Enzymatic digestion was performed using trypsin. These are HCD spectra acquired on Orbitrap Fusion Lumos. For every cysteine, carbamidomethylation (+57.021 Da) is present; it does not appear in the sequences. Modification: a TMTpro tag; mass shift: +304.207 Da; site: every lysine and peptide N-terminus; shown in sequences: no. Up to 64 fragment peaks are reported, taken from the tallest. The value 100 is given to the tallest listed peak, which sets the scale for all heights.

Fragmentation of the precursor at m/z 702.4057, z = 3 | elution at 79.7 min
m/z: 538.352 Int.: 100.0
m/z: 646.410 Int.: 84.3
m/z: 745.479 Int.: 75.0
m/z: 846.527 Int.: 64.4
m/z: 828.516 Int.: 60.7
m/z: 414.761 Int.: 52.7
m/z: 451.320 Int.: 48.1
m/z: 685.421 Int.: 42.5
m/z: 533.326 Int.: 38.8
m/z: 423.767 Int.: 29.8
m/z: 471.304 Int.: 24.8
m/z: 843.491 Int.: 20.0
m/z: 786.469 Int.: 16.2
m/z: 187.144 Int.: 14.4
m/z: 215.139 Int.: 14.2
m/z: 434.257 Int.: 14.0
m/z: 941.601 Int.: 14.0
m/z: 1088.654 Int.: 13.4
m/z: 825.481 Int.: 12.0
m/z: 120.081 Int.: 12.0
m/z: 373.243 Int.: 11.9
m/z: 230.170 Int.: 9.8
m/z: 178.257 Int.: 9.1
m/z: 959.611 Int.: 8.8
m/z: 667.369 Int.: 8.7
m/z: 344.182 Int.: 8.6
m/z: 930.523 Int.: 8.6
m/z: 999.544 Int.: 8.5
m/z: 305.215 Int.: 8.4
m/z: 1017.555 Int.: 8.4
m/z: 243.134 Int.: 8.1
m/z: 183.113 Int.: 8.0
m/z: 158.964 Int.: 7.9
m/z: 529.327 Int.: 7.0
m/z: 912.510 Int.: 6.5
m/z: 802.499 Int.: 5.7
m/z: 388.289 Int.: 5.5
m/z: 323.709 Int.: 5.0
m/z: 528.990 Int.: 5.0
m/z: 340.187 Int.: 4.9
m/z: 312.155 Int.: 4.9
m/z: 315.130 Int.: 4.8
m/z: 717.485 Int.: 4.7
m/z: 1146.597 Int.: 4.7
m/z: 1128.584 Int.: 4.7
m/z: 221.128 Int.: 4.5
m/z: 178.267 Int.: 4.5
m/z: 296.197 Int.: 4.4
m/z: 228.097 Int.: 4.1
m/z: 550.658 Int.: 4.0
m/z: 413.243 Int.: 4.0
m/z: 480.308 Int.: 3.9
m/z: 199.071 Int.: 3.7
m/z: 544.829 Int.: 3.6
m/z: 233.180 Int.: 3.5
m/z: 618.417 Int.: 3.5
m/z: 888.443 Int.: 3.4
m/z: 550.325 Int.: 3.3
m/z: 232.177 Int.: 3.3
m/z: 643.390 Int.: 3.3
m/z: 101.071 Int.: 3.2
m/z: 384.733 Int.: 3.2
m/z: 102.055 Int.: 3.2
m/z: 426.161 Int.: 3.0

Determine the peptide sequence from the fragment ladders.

The precursor ion at m/z 702.4057 carries charge 3+, so its neutral mass is 2104.195 Da.

Series: y; read from: C-terminus; start: water plus a proton (19.018):
y1 451.320: +432.302 = K(+304.21)
y2 538.352: +87.032 = S
y3 685.421: +147.069 = F
y4 786.469: +101.048 = T
y5 843.491: +57.022 = G
y6 930.523: +87.032 = S
y7 1017.555: +87.032 = S
y8 1146.597: +129.042 = E
The whole peptide (MH+) lies 958.61 above the last y ion, matching an unresolved gap

Reading the b ions from the N-terminus, with a proton (1.007) as the start:
b1 434.257: +433.250 = E with the terminal +304.21
b2 533.326: +99.069 = V
b3 646.410: +113.084 = L/I
b4 745.479: +99.069 = V
b5 846.527: +101.048 = T
b6 959.611: +113.084 = L/I
b7 1088.654: +129.043 = E

matched_peptide = EVLVTIESSGTFSK; calculated_mass = 2104.191 Da. Note that the steps do not separate L from I.

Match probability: 99%
Peak identities: 451.320 -> y1; 538.352 -> y2; 685.421 -> y3; 786.469 -> y4; 843.491 -> y5; 930.523 -> y6; 1017.555 -> y7; 1146.597 -> y8; 434.257 -> b1; 533.326 -> b2; 646.410 -> b3; 745.479 -> b4; 846.527 -> b5; 959.611 -> b6; 1088.654 -> b7; 384.733 -> y4-H2O²⁺; 825.481 -> y5-H2O; 413.243 -> y5-H2O²⁺; 912.510 -> y6-H2O; 999.544 -> y7-H2O; 1128.584 -> y8-H2O; 828.516 -> b5-H2O; 941.601 -> b6-H2O; 618.417 -> a3; 717.485 -> a4; 187.144 -> internal TI-CO; 215.139 -> internal TI; 243.134 -> internal IE; 344.182 -> internal TIE; 102.055 -> imm(E); 120.081 -> imm(F); 305.215 -> whole tag